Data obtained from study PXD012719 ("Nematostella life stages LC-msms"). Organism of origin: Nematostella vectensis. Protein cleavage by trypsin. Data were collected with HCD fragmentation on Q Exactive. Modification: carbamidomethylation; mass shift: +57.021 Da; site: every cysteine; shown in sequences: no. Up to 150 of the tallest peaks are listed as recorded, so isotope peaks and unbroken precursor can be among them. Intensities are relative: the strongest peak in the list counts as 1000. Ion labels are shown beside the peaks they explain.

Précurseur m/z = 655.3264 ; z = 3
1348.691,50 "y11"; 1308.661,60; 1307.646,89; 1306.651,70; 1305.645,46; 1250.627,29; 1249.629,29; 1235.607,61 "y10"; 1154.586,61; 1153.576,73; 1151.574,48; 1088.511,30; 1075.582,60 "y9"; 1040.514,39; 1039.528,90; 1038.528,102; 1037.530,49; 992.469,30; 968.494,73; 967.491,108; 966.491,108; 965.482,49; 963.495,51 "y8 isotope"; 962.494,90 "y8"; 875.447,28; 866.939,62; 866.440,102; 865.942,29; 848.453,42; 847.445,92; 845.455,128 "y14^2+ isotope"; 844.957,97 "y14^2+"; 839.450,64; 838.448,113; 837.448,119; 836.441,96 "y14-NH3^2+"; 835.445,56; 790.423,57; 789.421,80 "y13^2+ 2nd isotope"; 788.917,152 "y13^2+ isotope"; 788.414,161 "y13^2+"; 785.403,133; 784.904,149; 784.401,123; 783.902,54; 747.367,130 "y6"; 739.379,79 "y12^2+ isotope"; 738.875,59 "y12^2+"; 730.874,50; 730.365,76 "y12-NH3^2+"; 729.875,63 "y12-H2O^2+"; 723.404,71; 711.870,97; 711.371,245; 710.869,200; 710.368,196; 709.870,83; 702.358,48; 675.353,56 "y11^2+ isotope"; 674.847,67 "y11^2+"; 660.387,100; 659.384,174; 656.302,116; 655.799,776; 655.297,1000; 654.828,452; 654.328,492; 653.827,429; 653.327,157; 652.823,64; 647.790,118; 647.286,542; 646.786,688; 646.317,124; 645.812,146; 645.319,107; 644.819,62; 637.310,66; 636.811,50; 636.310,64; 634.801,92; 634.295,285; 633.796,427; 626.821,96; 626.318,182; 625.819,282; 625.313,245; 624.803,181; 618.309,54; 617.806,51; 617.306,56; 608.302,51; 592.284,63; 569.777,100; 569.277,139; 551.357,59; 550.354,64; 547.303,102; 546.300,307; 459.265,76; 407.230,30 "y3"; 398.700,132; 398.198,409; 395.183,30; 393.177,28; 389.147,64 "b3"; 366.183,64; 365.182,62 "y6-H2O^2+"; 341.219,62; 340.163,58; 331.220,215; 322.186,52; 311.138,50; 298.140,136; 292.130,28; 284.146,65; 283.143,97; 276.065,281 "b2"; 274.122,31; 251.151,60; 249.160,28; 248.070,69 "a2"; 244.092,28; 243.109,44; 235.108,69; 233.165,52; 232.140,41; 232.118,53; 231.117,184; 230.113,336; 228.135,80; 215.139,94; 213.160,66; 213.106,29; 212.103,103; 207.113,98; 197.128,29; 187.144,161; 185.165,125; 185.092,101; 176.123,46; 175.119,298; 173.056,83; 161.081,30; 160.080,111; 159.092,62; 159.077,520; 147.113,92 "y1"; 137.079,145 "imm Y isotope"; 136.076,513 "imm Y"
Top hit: DCIVQLCISKPENPYK
Conf.: 99%
Modified residues: only the fixed ones | Elemental formula: C85H138N22O27S2 | Explained intensity: 15% | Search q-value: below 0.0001 | From protein: Cyclic nucleotide-binding domain-containing protein (NEMVEDRAFT_v1g83866, A7RJW7) | Position in protein: 32-47 | Protein's organism: Nematostella vectensis | Order not fixed by the main ion series: D1-C2, S9-K10, P11-N13, P14-Y15